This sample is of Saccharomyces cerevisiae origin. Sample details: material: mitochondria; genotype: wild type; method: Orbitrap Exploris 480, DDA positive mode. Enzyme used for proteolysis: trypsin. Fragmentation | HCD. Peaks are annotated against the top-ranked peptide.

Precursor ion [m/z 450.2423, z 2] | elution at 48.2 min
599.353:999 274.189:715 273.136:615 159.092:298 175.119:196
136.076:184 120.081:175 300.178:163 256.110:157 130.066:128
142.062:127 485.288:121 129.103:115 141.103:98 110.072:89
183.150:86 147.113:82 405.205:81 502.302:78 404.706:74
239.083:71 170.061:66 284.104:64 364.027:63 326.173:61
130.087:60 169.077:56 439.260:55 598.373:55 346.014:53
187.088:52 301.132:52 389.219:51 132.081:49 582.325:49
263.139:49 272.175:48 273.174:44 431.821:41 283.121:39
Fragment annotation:
  175.119 y1 +R
  274.189 y2 +V
  389.219 y3 +D
  502.302 y4 +L
  599.353 y5 +P
  300.178 y5++
  301.132 b2 +NW
  582.325 y5-NH3
  283.121 b2-H2O
  284.104 b2-NH3
  273.136 a2
  326.173 int PLD
  159.092 imm(W)
Interpretation: NWPLDVR
Reliability: 98%
Could also be: n/a
Error: +4.4 ppm; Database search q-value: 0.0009; Protein match: Aconitate hydratase, mitochondrial (ACO1, P19414); Protein positions: 369-375; Organism: Saccharomyces cerevisiae; Neutral mass: 898.470 Da; Cleavage: one end was not made by the enzyme